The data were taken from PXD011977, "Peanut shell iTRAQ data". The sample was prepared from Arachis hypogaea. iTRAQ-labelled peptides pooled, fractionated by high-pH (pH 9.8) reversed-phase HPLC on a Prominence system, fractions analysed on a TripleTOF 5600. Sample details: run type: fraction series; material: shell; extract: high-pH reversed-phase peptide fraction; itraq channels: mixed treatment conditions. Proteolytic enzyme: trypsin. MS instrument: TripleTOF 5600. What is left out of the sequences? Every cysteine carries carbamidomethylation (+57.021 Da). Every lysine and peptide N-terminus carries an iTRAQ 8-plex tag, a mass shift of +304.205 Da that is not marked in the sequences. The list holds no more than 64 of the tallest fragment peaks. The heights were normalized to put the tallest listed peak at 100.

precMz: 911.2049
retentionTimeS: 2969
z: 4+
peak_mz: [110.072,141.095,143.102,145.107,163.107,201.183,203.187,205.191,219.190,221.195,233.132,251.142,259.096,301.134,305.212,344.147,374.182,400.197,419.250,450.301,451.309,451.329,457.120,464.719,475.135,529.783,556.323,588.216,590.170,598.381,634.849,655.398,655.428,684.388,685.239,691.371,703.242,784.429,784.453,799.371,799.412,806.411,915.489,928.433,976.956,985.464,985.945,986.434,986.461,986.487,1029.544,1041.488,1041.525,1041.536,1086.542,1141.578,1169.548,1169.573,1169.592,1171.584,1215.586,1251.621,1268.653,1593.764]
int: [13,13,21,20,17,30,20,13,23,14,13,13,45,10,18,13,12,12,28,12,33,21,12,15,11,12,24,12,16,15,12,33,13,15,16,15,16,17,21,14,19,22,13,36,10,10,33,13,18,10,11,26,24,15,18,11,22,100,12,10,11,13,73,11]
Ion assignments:
598.38 y2 +FK
655.40 y3 +G
784.45 y4 +E
915.49 y5 +M
1029.54 y6 +N
1086.54 y7 +G
1215.59 y8 +E
419.25 b1 +N
556.32 b2 +H
799.41 b4 +QD
400.20 b4^2
928.43 b5 +E
464.72 b5^2
1041.53 b6 +L
1169.59 b7 +Q
1268.65 b8 +V
691.37 b9^2 +I
806.41 b11^2 +DD
985.95 b14^2 +EDD
1251.62 b8-17
1593.76 b11-18
976.96 b14-18^2
344.15 internal-IDD
110.07 imm H
305.21 tag ion
Top hit: NHQDELQVIDDEDDLVMLEGNMEGFK - near certain, 99%
Modified residues: only the fixed ones | Chemical formula: C141[13C]14H245N39[15N]2O55S2 | Calculated monoisotopic mass: 3640.7487 Da | Precursor error: +11.5 ppm | Share of listed intensity explained: 41% | Cleavages seen: 17 of 25 | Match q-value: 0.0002 | Stretches of unproven order: Q3-D4, E12-D14, L15-L18, F25-K26